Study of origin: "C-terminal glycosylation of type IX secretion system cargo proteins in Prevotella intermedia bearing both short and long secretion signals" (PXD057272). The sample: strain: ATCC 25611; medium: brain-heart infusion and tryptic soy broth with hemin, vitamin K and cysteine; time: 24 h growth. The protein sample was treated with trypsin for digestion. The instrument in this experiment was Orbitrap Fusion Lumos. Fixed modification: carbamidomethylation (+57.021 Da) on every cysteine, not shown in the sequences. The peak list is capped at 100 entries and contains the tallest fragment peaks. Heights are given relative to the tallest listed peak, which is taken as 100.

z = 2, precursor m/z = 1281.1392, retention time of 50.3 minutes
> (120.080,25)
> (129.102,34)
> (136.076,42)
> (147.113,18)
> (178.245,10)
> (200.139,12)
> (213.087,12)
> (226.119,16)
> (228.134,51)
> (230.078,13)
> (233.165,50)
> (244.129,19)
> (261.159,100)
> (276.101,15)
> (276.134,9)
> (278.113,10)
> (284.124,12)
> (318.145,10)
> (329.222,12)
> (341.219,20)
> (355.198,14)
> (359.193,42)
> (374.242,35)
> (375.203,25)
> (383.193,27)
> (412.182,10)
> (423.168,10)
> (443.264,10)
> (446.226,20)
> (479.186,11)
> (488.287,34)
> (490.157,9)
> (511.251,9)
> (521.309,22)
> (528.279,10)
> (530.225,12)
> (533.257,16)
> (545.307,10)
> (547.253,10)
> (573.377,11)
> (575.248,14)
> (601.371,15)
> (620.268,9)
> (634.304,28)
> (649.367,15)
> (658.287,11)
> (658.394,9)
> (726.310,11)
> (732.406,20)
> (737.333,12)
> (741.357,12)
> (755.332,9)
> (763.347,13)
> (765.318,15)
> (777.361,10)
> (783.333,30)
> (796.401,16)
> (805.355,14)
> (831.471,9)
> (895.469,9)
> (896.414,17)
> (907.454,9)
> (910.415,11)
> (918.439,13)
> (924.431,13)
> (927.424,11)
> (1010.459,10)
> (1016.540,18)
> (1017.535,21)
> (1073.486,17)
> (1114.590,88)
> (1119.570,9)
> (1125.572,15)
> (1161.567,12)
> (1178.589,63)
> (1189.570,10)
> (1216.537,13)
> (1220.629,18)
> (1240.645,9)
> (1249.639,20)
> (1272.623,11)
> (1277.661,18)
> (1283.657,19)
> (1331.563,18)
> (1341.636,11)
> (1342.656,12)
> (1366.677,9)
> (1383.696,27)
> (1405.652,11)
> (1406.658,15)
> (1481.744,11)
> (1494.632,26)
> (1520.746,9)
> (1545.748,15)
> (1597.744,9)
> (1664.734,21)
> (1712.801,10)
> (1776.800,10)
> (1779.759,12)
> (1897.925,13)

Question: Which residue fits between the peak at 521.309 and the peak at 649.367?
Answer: Taking the difference yields 128.058, in agreement with glutamine (Q), residue mass 128.059.

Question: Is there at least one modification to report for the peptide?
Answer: Modified: yes (oxidation on M17).

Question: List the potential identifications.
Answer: LFINLGKDDGFYPGEVM[Oxidation]QFINK
ID confidence: confident, 99%

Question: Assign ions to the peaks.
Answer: 120.080 = imm. F; 129.102 = y1-H2O; 136.076 = imm. Y; 147.113 = y1; 233.165 = a2; 244.129 = y2-NH3; 261.159 = b2; 284.124 = internal PGE; 318.145 = internal YPG; 341.219 = internal INL; 374.242 = b3; 375.203 = internal FIN; 383.193 = internal PGEV; 423.168 = internal M[Oxidation]QF; 488.287 = b4; 521.309 = y4; 530.225 = internal PGEVM[Oxidation]; 573.377 = a5; 601.371 = b5; 649.367 = y5; 658.287 = internal PGEVM[Oxidation]Q; 658.394 = b6; 732.406 = y6-CH4SO; 796.401 = y6; 831.471 = y7-CH4SO; 895.469 = y7; 1016.540 = b9; 1017.535 = y9-CH4SO; 1114.590 = y10-CH4SO; 1161.567 = y10-NH3; 1178.589 = y10; 1220.629 = b11; 1272.623 = p-NH3^2; 1366.677 = b12-NH3; 1383.696 = b12; 1481.744 = y13-CH4SO; 1520.746 = b14-NH3; 1545.748 = y13